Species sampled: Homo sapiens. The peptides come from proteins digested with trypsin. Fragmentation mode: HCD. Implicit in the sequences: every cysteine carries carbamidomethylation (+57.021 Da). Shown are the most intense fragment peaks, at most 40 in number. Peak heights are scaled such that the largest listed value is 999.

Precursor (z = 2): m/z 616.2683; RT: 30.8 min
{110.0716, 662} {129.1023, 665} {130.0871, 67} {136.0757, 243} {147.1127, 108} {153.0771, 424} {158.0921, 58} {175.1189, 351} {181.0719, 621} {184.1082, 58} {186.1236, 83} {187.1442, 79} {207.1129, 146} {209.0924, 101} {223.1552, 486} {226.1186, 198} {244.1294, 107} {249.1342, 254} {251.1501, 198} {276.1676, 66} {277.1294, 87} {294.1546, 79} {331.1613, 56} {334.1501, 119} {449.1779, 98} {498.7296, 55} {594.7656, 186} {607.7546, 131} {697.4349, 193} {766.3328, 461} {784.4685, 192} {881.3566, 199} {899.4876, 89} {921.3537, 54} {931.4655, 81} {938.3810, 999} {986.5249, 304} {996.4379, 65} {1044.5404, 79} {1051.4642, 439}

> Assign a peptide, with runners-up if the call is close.
[+43.0058]-HIGDGCCLTR
ID confidence: 0.99

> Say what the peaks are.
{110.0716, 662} [imm(H)] {129.1023, 665} [?] {130.0871, 67} [?] {136.0757, 243} [?] {147.1127, 108} [?] {153.0771, 424} [a1] {158.0921, 58} [y1-NH3] {175.1189, 351} [y1] {181.0719, 621} [b1] {184.1082, 58} [?] {186.1236, 83} [?] {187.1442, 79} [?] {207.1129, 146} [?] {209.0924, 101} [?] {223.1552, 486} [?] {226.1186, 198} [?] {244.1294, 107} [?] {249.1342, 254} [?] {251.1501, 198} [?] {276.1676, 66} [y2] {277.1294, 87} [?] {294.1546, 79} [b2] {331.1613, 56} [?] {334.1501, 119} [?] {449.1779, 98} [?] {498.7296, 55} [?] {594.7656, 186} [?] {607.7546, 131} [precursor-NH3++] {697.4349, 193} [?] {766.3328, 461} [y6] {784.4685, 192} [?] {881.3566, 199} [y7] {899.4876, 89} [?] {921.3537, 54} [y8-NH3] {931.4655, 81} [?] {938.3810, 999} [y8] {986.5249, 304} [?] {996.4379, 65} [?] {1044.5404, 79} [?] {1051.4642, 439} [y9]

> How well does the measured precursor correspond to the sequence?
From the calculated m/z, 616.2690, an error of -1.1 ppm follows.

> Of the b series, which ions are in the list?
b1 and b2.